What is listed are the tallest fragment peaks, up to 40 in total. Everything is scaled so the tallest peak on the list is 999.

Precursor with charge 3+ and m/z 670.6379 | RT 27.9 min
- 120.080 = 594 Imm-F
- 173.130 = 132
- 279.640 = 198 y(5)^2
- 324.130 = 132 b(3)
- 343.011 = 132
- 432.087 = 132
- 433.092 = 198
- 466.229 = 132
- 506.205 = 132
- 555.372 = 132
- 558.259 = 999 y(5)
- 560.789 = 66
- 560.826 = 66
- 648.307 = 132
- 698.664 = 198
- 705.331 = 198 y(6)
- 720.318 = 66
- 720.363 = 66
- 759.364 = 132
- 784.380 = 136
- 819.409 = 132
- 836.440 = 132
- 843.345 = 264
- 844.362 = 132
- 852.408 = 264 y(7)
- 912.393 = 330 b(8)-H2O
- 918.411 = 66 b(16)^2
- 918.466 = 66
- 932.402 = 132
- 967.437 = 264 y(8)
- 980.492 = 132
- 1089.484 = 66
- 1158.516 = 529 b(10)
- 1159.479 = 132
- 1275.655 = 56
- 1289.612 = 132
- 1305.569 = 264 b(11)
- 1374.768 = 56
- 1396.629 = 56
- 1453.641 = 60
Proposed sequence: GHEQDIYSLDFFPDGNR - 0.90
Calculated monoisotopic mass: 2008.8915 Da | Precursor mass error: +0.2 ppm | Share of listed intensity explained: 53% | Measured neutral mass: 2008.892 Da | Stretches of unproven order: G1-E3, Q4-L9, P13-N16

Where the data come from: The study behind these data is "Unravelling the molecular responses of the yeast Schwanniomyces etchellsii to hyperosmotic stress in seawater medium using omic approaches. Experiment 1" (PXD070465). Conditions of this sample: organism: Schwanniomyces etchellsii; strain: CECT 11406; material: yeast cells. Proteins were cut into peptides with trypsin. The experiment used TripleTOF 6600+ as its mass spectrometer.